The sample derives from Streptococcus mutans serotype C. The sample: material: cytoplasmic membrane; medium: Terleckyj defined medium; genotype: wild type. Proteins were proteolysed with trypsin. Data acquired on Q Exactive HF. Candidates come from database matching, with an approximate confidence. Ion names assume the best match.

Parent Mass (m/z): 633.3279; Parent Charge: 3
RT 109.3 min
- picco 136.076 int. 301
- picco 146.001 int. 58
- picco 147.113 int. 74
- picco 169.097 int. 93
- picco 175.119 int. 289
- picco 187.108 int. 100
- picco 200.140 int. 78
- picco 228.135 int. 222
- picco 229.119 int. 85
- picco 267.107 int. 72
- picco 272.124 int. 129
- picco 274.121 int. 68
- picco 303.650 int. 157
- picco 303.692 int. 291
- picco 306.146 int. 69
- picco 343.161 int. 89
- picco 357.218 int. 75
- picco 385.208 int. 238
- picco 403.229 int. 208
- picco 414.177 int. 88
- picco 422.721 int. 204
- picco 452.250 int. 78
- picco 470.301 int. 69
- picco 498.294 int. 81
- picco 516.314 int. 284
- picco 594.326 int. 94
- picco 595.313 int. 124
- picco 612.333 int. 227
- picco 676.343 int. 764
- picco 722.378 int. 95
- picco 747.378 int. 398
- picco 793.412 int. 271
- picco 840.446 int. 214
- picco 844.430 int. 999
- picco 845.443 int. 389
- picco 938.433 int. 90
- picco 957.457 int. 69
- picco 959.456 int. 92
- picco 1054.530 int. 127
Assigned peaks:
y1 +R 175.12
y3 +VE 403.23
y4 +L 516.31
y5 +C[+57.0215] 676.34
y6 +A 747.38
y7 +P 844.43
y7^2 422.72
y8 +D 959.46
b2 +LD 229.12
b4 +GV 385.21
b5 +I 498.29
b6 +N 612.33
b8 +ID 840.45
b10 +VD 1054.53
b6-H2O 594.33
b6-NH3 595.31
int(PA) 169.10
int(IN-CO) 200.14
int(IN) 228.14
int(DGV) 272.12
int(C[+57.0215]L) 274.12
int(NID) 343.16
Best hit: LDGVINIDVDPAC[+57.0215]LVER (0.99)
Mods: carbamidomethylation on C13 | Monoisotopic mass: 1896.9615 Da | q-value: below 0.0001 | From protein: Adenylate kinase (adk, Q8DS33) | Species: Streptococcus mutans